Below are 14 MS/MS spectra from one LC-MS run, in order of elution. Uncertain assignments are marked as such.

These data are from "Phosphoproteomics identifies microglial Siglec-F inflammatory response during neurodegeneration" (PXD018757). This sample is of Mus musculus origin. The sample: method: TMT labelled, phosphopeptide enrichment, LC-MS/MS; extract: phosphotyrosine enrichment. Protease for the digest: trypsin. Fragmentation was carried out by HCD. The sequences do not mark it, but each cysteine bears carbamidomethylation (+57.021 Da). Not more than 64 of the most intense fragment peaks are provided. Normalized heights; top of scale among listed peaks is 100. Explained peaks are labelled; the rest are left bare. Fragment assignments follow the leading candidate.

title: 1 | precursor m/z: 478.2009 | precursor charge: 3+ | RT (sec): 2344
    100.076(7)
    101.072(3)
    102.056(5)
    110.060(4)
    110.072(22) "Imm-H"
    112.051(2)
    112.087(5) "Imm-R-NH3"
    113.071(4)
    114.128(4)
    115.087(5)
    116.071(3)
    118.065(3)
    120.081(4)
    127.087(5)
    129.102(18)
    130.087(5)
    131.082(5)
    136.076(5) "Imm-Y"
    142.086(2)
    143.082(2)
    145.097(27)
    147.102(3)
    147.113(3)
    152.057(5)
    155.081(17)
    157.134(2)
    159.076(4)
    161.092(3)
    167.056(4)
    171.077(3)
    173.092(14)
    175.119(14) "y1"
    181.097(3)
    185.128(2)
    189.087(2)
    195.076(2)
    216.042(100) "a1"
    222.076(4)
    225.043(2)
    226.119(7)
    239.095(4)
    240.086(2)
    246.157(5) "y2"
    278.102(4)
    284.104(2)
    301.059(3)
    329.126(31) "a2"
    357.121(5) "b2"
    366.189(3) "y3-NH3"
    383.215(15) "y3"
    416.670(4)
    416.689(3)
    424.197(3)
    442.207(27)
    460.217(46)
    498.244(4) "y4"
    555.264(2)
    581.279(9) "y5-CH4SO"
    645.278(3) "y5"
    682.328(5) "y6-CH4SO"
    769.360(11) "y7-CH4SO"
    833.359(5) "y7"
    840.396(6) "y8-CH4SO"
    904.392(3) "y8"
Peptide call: Y[Phospho]LATASTM[Oxidation]DHAR
Reliability: 0.95
Formula: C56H90N17O23PS
Error: -3.1 ppm
Taxon: Mus musculus

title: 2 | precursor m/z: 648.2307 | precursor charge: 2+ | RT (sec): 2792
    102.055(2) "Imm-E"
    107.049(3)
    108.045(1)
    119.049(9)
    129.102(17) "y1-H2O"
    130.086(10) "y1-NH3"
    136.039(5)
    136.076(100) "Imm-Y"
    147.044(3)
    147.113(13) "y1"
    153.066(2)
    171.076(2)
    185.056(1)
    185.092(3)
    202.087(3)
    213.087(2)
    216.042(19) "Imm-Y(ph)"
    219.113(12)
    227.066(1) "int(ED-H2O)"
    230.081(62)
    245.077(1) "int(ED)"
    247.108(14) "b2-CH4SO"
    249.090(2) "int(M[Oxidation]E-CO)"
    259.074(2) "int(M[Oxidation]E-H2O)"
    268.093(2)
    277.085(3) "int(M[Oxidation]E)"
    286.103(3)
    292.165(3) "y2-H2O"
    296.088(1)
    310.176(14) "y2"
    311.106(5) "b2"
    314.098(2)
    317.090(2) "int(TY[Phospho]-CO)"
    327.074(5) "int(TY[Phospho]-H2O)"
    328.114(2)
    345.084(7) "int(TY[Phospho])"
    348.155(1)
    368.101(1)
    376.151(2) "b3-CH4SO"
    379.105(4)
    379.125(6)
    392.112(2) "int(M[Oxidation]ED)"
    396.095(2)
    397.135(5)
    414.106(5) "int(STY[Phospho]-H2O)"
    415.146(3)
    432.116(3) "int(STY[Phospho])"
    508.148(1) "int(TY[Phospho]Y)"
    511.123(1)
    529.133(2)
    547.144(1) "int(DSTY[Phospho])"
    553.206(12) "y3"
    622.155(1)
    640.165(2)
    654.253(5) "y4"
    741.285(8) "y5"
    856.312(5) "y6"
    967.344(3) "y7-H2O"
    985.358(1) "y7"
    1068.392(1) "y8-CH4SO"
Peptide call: YM[Oxidation]EDSTY[Phospho]YK
Reliability: 0.99
Formula: C54H75N10O23PS
Error: +0.3 ppm
Taxon: Mus musculus

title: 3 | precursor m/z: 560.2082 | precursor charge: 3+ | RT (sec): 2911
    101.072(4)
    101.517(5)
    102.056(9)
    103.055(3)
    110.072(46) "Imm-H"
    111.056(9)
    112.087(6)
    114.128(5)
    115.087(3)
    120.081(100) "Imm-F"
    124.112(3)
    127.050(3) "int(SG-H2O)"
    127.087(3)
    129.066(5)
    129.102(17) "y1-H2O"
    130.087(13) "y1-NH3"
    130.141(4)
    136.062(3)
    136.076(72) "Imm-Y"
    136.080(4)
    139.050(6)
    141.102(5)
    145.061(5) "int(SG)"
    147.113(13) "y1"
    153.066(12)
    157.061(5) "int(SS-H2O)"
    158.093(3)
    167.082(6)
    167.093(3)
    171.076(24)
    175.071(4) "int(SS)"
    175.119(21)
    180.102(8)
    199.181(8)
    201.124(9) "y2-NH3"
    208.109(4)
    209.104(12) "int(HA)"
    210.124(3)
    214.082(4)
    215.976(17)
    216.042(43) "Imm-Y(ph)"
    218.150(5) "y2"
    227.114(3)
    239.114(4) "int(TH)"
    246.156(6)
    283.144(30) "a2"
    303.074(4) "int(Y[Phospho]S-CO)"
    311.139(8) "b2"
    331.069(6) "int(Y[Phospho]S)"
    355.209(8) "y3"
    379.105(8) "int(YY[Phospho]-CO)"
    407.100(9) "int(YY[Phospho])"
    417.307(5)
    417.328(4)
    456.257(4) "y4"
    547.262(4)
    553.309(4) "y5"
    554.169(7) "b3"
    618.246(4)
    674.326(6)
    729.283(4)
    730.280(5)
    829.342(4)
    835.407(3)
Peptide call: FYY[Phospho]SSGSSS[Phospho]PTHAK
Reliability: 0.35
Alternatives: FYY[Phospho]SSGSS[Phospho]SPTHAK, probability 0.15; FYY[Phospho]SS[Phospho]GSSSPTHAK, probability 0.15; FYY[Phospho]SSGS[Phospho]SSPTHAK, probability 0.10
The peaks do not settle the modification site.

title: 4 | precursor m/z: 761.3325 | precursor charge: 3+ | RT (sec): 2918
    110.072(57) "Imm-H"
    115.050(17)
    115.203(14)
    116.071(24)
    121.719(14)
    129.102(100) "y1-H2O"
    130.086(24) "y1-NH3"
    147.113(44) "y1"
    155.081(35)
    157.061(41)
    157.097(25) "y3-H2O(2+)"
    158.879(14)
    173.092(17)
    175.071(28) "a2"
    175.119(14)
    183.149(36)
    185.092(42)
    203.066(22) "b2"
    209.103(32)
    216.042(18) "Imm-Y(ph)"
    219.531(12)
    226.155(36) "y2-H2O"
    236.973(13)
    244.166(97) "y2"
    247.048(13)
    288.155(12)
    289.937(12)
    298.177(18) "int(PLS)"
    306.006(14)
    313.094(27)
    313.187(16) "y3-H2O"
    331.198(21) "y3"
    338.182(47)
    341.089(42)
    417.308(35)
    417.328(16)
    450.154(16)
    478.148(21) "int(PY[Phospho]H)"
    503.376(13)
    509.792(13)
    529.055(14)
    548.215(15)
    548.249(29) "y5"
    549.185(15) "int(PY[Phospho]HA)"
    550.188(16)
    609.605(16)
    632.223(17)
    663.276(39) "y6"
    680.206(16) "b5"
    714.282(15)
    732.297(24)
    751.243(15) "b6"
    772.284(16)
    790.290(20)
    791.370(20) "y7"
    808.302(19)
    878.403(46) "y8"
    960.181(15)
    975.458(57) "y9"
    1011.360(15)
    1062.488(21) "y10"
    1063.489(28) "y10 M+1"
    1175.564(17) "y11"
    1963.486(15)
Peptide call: SDPY[Phospho]HATTGPLSPSKDCGSPK
Reliability: 0.98
Formula: C93H145N26O37PS
Error: +1.5 ppm
Taxon: Mus musculus

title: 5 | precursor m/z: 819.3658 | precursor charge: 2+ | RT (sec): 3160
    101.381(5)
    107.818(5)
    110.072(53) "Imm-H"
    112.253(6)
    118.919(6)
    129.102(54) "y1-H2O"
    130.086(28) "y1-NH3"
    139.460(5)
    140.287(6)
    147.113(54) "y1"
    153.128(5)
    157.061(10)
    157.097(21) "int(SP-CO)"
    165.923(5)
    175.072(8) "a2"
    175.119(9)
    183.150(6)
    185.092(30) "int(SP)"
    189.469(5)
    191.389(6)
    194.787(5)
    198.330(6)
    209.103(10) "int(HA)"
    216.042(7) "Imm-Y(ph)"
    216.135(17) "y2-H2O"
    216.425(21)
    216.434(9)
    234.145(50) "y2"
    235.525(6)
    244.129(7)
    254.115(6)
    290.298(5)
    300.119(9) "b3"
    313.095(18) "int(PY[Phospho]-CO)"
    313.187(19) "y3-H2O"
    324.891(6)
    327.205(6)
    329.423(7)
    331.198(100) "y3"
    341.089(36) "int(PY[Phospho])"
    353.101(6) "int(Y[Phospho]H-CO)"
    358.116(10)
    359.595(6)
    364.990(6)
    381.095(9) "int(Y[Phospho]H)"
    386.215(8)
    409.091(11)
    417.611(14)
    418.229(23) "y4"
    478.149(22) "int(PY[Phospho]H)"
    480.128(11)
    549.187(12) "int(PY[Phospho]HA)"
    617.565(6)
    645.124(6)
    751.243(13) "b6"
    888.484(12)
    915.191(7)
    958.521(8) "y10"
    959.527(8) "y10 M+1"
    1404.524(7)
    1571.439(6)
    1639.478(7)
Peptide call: SDPY[Phospho]HATTGPLSPSK
Reliability: 0.60
Alternatives: S[Phospho]DPYHATTGPLSPSK, probability 0.35
The peaks do not settle the modification site.
Taxon: Mus musculus

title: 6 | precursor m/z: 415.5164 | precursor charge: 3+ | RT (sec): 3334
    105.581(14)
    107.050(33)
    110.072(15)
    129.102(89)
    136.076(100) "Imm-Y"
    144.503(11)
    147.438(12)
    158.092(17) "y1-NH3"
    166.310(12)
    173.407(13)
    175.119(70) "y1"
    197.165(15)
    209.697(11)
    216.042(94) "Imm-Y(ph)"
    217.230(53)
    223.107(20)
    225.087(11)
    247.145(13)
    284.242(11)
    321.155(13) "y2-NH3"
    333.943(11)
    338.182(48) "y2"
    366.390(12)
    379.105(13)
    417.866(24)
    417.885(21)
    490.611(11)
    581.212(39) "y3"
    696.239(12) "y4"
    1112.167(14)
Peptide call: KIYSGDY[Phospho]YR
Reliability: 0.95
Formula: C54H78N13O19P
Error: -0.1 ppm

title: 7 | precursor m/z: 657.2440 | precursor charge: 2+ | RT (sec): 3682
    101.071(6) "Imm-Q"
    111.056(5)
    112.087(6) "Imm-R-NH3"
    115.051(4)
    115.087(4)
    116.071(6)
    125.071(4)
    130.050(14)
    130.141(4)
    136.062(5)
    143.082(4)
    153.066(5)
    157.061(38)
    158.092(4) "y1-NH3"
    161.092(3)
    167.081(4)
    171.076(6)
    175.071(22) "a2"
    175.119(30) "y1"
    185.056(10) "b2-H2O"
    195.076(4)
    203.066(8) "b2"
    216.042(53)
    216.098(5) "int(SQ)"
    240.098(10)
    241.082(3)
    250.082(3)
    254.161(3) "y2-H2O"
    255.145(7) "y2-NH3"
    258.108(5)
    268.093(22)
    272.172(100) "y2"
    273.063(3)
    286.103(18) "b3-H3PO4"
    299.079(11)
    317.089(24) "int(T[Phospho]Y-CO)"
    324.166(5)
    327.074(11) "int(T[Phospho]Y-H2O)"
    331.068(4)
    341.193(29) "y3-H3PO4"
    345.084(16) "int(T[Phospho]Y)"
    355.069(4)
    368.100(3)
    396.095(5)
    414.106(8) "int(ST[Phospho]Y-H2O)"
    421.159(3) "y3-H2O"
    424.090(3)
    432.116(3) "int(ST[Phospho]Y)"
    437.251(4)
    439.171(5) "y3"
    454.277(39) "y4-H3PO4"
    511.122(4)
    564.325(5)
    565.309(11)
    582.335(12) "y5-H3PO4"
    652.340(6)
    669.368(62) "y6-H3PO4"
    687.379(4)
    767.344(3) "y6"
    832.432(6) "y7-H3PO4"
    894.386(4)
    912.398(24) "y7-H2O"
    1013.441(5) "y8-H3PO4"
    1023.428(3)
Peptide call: DST[Phospho]YSQLS[Phospho]PR
Reliability: 0.85
Alternatives: DSTY[Phospho]SQLS[Phospho]PR, probability 0.15
The peaks do not settle the modification site.
Formula: C48H78N14O25P2
Error: -0.3 ppm
Taxon: Mus musculus

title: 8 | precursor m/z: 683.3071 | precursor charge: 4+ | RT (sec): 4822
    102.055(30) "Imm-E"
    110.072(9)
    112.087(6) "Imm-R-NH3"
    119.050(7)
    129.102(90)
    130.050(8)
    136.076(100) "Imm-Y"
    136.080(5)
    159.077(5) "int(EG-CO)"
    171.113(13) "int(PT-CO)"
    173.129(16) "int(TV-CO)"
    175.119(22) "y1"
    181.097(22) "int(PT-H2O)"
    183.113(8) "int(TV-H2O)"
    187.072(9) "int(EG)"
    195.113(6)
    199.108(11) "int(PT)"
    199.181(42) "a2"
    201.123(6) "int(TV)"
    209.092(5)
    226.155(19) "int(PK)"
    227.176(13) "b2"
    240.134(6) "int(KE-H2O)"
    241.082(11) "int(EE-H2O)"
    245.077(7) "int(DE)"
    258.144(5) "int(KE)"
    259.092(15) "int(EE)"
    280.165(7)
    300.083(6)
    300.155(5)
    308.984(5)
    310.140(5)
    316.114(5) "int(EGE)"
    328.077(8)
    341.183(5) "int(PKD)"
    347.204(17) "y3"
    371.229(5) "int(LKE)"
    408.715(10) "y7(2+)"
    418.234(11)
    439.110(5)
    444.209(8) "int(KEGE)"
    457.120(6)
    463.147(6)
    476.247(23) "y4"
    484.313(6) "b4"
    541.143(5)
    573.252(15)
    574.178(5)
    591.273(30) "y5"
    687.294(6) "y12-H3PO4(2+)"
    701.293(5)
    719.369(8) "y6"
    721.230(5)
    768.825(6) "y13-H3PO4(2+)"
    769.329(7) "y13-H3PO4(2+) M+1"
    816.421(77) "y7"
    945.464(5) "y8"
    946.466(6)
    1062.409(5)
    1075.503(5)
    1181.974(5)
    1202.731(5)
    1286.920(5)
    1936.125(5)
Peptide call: LLKEGEEPTVYS[Phospho]DDEEPKDETAR
Reliability: 0.95
Formula: C112H177N28O49P
Error: +1.3 ppm
Taxon: Mus musculus

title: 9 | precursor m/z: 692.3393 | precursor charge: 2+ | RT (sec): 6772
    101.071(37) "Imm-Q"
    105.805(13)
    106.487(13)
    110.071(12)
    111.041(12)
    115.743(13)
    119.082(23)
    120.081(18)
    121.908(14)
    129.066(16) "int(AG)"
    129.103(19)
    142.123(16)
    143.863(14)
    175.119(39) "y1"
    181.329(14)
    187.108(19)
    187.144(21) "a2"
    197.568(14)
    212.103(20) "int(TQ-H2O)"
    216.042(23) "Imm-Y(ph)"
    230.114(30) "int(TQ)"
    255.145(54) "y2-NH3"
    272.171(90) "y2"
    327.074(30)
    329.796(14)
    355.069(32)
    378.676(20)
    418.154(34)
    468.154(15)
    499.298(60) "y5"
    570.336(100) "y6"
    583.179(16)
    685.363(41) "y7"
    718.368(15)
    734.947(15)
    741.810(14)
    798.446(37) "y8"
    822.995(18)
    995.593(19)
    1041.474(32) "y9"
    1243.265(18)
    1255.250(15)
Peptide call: ITQY[Phospho]LDAGGIPR
Reliability: 0.90
Alternatives: IT[Phospho]QYLDAGGIPR, probability 0.10
The peaks do not settle the modification site.
Formula: C58H95N16O21P
Error: +3.3 ppm
Taxon: Mus musculus

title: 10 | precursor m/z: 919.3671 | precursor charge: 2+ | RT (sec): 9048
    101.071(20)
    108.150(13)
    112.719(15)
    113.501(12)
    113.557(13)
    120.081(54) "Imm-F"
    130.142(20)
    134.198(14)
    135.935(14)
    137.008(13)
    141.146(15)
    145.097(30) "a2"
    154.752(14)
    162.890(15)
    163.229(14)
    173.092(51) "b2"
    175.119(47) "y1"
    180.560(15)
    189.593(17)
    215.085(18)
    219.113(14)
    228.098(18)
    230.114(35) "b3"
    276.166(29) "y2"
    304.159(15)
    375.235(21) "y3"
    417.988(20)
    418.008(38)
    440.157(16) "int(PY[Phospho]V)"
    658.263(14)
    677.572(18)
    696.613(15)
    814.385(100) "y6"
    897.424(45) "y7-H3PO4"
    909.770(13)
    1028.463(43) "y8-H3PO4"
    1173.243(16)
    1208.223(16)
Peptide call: TAGTSFM[Oxidation]MT[Phospho]PY[Phospho]VVTR
Reliability: 0.99
Formula: C73H118N18O29P2S2
Error: -1.8 ppm

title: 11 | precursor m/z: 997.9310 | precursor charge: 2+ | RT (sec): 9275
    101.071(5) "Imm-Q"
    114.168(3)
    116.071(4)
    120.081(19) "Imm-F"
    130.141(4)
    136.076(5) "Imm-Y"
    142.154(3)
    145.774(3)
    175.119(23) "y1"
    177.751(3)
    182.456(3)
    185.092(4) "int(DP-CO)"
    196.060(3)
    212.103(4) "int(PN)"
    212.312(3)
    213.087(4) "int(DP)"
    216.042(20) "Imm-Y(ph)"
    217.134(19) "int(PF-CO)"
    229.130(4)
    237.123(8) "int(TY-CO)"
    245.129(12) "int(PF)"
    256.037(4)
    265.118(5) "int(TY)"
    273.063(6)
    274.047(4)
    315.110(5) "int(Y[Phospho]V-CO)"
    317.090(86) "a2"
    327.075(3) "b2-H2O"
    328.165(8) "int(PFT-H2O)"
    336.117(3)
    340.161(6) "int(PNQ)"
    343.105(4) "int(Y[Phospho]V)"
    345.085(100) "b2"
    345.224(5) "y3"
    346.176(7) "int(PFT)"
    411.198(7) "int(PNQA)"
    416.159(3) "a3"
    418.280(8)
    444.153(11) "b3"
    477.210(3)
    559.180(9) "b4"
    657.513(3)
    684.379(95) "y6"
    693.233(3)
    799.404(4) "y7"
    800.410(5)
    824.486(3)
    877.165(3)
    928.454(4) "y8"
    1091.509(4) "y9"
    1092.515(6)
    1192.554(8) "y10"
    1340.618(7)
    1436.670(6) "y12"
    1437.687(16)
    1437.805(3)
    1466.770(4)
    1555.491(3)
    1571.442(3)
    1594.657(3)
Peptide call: TY[Phospho]VDPFTYEDPNQAVR
Reliability: 0.95
Formula: C86H124N21O32P
Error: +0.8 ppm
Taxon: Mus musculus

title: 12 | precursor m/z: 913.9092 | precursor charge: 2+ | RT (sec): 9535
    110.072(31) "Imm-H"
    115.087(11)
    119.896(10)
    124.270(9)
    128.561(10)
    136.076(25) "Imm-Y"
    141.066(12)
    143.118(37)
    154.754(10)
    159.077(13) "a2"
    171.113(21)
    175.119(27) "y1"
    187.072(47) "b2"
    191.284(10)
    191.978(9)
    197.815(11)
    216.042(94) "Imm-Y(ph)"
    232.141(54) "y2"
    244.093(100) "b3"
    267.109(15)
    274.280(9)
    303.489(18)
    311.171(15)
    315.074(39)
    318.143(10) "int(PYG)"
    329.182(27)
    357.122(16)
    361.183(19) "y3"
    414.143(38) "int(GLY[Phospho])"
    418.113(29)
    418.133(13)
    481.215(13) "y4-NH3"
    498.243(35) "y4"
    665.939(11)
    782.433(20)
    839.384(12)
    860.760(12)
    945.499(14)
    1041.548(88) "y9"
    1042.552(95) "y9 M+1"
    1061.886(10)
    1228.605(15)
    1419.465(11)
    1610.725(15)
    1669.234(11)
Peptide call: GEGLY[Phospho]ADPYGLLHEGR
Reliability: 0.90
Formula: C78H116N21O28P
Error: +0.1 ppm
Taxon: Mus musculus

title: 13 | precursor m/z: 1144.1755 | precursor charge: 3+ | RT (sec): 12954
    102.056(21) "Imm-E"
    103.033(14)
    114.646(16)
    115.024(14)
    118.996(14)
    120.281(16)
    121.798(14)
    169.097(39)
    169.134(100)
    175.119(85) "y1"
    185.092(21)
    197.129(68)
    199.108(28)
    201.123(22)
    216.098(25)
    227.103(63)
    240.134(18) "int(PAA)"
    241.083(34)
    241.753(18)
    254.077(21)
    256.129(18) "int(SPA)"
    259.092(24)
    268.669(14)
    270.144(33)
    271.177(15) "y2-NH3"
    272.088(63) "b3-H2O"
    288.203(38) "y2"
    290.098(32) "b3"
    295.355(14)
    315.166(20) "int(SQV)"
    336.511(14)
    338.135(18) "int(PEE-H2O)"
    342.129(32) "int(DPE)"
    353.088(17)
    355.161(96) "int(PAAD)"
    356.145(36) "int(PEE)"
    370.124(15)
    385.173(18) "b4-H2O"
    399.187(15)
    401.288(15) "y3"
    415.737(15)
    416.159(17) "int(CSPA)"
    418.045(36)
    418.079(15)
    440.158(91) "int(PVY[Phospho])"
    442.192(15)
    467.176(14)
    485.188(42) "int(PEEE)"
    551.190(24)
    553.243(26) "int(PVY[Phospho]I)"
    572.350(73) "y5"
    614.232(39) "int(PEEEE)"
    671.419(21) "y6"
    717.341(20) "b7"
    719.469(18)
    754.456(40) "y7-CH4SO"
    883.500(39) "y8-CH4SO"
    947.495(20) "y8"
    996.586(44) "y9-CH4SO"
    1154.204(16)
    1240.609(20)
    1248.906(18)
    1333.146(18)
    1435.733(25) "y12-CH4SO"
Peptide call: DSSLSQVCSPAADPEEEEPVY[Phospho]IEM[Oxidation]VGNILR
Reliability: 0.60
Alternatives: DSSLSQVCS[Phospho]PAADPEEEEPVYIEM[Oxidation]VGNILR, probability 0.30
The peaks do not settle the modification site.
Taxon: Mus musculus

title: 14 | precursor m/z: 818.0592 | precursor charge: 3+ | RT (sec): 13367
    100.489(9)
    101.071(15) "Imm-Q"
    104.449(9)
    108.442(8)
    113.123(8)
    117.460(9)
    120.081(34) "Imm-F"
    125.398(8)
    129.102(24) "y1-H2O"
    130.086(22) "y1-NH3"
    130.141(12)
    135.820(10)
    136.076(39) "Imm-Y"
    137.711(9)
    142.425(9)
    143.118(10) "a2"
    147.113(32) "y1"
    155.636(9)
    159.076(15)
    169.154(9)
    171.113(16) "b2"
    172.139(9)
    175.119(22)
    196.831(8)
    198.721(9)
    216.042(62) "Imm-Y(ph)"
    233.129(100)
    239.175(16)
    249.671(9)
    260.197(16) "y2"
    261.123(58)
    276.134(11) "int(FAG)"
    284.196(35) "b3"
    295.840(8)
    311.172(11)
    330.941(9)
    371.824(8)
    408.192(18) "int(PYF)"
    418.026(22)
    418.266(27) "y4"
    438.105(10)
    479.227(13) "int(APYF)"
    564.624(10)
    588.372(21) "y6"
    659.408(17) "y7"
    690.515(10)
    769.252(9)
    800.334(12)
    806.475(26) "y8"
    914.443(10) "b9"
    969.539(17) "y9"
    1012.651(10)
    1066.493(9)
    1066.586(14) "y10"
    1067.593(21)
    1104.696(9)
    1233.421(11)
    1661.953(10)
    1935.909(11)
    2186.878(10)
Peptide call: IGIVGGCQEY[Phospho]TGAPYFAGISALK
Reliability: 0.80
Alternatives: IGIVGGCQEYT[Phospho]GAPYFAGISALK, probability 0.15
The peaks do not settle the modification site.
Taxon: Mus musculus